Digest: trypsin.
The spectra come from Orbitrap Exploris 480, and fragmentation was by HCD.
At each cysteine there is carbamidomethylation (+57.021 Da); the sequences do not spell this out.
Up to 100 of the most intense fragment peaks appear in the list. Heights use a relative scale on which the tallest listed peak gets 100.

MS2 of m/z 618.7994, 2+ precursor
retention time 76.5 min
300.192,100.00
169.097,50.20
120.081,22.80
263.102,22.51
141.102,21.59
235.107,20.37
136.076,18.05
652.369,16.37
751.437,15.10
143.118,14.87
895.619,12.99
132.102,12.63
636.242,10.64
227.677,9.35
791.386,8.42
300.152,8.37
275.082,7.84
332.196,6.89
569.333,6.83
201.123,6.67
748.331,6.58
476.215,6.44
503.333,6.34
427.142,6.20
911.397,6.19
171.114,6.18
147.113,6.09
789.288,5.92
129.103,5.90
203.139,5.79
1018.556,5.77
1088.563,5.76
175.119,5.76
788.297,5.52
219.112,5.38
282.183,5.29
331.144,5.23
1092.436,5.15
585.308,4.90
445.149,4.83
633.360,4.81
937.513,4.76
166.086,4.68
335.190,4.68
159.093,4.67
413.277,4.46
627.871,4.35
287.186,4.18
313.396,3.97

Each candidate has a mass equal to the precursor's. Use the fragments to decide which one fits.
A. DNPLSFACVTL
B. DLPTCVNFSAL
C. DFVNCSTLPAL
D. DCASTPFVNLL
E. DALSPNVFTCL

Choice C (DFVNCSTLPAL). Matched b and y ions by option: 1 for A, 2 for B, 7 for C, 1 for D and 2 for E.

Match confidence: 99%
Peak labels: 120.081 is F immonium, 132.102 is y1, 203.139 is y2, 235.107 is a2, 263.102 is b2, 282.183 is y3-H2O, 300.192 is y3, 413.277 is y4, 476.215 is b4, 636.242 is b5